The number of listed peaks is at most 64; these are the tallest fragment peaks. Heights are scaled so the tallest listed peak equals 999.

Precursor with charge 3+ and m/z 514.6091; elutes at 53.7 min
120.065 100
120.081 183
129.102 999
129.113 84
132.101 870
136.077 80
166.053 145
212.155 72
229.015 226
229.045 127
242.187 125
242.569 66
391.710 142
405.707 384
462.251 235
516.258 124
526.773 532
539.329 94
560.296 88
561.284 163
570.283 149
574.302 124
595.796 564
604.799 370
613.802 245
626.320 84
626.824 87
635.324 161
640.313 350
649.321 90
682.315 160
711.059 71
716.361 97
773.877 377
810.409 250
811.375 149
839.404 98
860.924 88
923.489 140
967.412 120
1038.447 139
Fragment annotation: 132.101 y1 +L, 242.187 b2 +KI, 810.409 b8, 405.707 b8^2+, 923.489 b9 +I, 462.251 b9^2+, 526.773 b10^2+ +E, 570.283 b11^2+ +S, 613.802 b12^2+ +S, 649.321 b13^2+ +A, 561.284 b11-18^2+, 604.799 b12-18^2+, 640.313 b13-18^2+
Proposed sequence: KITSADGHIESSALL
Match confidence: very strong, 99%
Formula: C66H112N18O24
Backbone bonds with an ion: 8 of 14
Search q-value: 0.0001
From protein: Oxidation resistance protein 1 (OXR1, Q8N573)
Organism: Homo sapiens
Observed mass: 1540.805 Da
Order not shown by the fragments: K1-I2, T3-H8

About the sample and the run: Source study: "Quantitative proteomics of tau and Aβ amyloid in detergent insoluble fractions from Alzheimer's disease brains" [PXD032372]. Sample source (organism): Homo sapiens. Conditions of this sample: material: frontal cortex; clinical group: Alzheimer's disease. Proteins were digested with Lys-N. The instrument was Orbitrap Eclipse, and the fragmentation method was HCD.